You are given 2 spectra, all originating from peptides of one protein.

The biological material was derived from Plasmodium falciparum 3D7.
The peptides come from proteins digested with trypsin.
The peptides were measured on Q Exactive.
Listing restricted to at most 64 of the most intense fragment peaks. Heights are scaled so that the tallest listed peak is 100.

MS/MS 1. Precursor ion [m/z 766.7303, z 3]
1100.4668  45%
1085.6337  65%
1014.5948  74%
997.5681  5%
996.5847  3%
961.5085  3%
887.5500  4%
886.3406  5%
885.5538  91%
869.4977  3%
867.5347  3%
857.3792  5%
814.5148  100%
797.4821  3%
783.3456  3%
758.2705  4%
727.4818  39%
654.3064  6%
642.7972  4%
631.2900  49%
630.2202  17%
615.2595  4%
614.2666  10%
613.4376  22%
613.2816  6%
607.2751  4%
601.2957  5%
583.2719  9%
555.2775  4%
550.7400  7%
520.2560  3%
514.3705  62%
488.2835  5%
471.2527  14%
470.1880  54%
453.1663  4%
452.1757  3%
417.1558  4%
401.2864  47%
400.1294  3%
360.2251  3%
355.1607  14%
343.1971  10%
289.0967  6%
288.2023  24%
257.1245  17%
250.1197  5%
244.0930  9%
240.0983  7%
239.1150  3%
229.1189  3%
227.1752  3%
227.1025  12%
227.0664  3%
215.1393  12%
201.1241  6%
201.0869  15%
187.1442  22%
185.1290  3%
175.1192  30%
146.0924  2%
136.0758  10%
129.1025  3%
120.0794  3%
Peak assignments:
175.12 y1
185.13 internal LA
187.14 a2
201.09 internal AE
201.12 internal DL-CO
215.14 b2
227.10 internal PE
227.18 internal LL
229.12 internal DL
244.09 internal QD
257.12 internal QQ
288.20 y2
289.10 internal QC[Carbamidomethyl]
343.20 b3
355.16 internal PEQ
401.29 y3
417.16 internal QQC[Carbamidomethyl]
470.19 internal PEQD
471.25 b4
514.37 y4
583.27 internal PEQDL
613.28 b5-H2O
613.44 y5
614.27 b5-NH3
631.29 b5
654.31 internal PEQDLA
727.48 y6
797.48 y7-NH3
814.51 y7
857.38 b7
867.53 y8-H2O
885.55 y8
996.58 y9-H2O
997.57 y9-NH3
1014.59 y9
1085.63 y10
1100.47 b9
Likeliest peptide: TLQQC[Carbamidomethyl]PEQDLAEASNVLLLR (secure, 99%)

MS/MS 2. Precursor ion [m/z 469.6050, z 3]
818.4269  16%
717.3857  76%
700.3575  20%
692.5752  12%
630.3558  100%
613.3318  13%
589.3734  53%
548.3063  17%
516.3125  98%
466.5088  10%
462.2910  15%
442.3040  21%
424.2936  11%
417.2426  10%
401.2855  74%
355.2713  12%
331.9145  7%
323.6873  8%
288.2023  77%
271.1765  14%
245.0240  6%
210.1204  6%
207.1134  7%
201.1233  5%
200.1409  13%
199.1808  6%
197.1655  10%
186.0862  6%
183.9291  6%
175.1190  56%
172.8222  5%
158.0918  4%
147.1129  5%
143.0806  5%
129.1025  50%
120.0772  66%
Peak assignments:
158.09 y1-NH3
175.12 y1
201.12 internal LS
271.18 y2-NH3
288.20 y2
355.27 b3
401.29 y3
424.29 b4-H2O
442.30 b4
516.31 y4
589.37 b5
613.33 y5-NH3
630.36 y5
700.36 y6-NH3
717.39 y6
818.43 y7
Likeliest peptide: KLLSFTSNDILR (secure, 99%)

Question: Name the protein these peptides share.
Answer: Armadillo-domain containing rhoptry protein (PF3D7_0414900, C0H4A5).

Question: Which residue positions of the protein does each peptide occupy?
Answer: KLLSFTSNDILR (30-41), TLQQCPEQDLAEASNVLLLR (253-272).

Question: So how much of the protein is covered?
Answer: Covered residues: 32/275 (12%).